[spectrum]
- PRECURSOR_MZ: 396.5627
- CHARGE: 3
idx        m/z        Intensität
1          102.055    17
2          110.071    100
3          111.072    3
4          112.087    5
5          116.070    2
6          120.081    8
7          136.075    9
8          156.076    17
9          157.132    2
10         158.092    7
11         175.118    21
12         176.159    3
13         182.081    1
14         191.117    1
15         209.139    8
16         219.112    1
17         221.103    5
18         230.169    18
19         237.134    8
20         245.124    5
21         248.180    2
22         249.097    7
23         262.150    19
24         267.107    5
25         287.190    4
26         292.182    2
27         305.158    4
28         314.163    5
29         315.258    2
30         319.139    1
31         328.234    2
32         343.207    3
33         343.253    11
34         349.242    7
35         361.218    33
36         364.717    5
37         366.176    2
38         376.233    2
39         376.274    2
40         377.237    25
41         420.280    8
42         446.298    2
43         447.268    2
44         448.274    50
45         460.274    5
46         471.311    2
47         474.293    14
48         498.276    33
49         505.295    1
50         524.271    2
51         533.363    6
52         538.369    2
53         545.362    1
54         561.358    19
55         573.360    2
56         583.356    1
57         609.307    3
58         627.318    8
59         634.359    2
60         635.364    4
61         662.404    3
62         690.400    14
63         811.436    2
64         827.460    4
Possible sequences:
1. [+229.1629]-FAIEHVSR, very high
Mods: a TMT 6/10/11-plex tag on the N-terminus
Calculated mass: 1186.6661 Da
Precursor mass error: +0.1 ppm
Bonds covered: 7 of 7
Ion assignments:
175.118  y1 +R
262.150  y2 +S
361.218  y3 +V
498.276  y4 +H
627.318  y5 +E
314.163  y5^2
811.436  y7 +AI
377.237  b1 +[+229.1629]-F
448.274  b2 +A
561.358  b3 +I
690.400  b4 +E
827.460  b5 +H
158.092  y1-NH3
245.124  y2-NH3
343.207  y3-H2O
609.307  y5-H2O
305.158  y5-H2O^2
349.242  a1
420.280  a2
533.363  a3
662.404  a4
209.139  internal HV-CO
237.134  internal HV
249.097  internal EH-H2O
267.107  internal EH
366.176  internal EHV
102.055  imm(E)
110.071  imm(H)
112.087  imm(R-NH3)
120.081  imm(F)
230.169  whole tag

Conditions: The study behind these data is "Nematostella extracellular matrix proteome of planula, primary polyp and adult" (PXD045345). The origin of the sample is Nematostella vectensis. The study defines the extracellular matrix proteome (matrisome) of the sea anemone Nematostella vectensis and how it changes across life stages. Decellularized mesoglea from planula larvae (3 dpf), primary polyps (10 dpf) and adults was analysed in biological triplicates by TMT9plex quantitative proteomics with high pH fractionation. Experimental condition: material: decellularized mesoglea (extracellular matrix). The protease here was trypsin. The mass spectrometer was Q Exactive.